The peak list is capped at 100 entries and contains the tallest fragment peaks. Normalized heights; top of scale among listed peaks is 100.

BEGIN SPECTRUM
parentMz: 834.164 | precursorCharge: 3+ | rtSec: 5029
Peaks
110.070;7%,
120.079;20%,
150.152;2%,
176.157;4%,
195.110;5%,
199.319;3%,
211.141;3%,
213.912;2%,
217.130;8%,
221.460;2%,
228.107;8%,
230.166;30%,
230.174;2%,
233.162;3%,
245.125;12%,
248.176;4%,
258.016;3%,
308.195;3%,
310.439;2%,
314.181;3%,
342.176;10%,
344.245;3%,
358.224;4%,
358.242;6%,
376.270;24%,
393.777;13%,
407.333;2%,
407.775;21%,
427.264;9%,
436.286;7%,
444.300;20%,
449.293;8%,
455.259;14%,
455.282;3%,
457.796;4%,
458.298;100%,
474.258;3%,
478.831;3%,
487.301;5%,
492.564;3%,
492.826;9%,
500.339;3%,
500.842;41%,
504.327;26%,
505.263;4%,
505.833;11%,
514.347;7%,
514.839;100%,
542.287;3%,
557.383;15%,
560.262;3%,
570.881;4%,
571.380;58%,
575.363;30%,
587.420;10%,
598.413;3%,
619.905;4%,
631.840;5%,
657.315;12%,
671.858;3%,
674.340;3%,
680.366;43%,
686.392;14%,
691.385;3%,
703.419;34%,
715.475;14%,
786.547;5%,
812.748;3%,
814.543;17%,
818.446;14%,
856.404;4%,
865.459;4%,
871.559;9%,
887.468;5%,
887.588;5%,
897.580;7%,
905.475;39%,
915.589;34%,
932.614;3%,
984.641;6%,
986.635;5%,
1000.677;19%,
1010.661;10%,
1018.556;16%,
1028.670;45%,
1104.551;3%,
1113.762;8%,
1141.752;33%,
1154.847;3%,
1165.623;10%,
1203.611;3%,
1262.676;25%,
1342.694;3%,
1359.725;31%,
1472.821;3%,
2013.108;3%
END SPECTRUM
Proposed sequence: [TMT6plex]-K[TMT6plex]QVTLLPPFLSDQAQK[TMT6plex]
Probability correct: 99%
Modifications: a TMT 6/10/11-plex tag on the N-terminus, a TMT 6/10/11-plex tag on K1 and a TMT 6/10/11-plex tag on K16
Explained intensity: 79%
Organism: Mus musculus
Measured neutral mass: 2499.470 Da
Order not shown by the fragments: none
Peaks accounted for: y_1 +K[TMT6plex] (376.270); y_2 +Q (504.327); y_3 +A (575.363); y_4 +Q (703.419); y_5 +D (818.446); y_6 +S (905.475); y_7 +L (1018.556); y_8 +F (1165.623); y_9 +P (1262.676); y_9++ (631.840); y_10 +P (1359.725); y_10++ (680.366); y_11 +L (1472.821); b_1 +[TMT6plex]-K[TMT6plex] (587.420); b_2 +Q (715.475); b_2++ (358.242); b_3 +V (814.543); b_3++ (407.775); b_4 +T (915.589); b_4++ (458.298); b_5 +L (1028.670); b_5++ (514.839); b_6 +L (1141.752); b_6++ (571.380); b_7++ +P (619.905); y_2-NH3 (487.301); y_4-NH3 (686.392); y_6-H2O (887.468); y_10-NH3 (1342.694); y_10-NH3++ (671.858); b_4-H2O (897.580); b_4-H2O++ (449.293); b_5-H2O (1010.661); b_5-H2O++ (505.833); a_3 (786.547); a_4 (887.588); a_5 (1000.677); a_6 (1113.762); int PP (195.110); int LP (211.141); int PF-CO (217.130); int PF (245.125); int LPP (308.195); int PPF (342.176); int LPPF (455.259); int PPFLS (542.287); int PFLSD (560.262); int PPFLSD (657.315); imm F (120.079); tag ion (230.166)

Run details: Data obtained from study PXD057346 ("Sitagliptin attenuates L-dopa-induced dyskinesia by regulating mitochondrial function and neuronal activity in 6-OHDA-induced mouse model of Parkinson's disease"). Sample from Mus musculus. Conditions of this sample: run type: fraction series; material: striatum; mixed conditions: vehicle + L-dopa and sitagliptin + L-dopa; fraction: fraction 07. Cleaved with trypsin. Data were collected with HCD fragmentation on Orbitrap Exploris 240.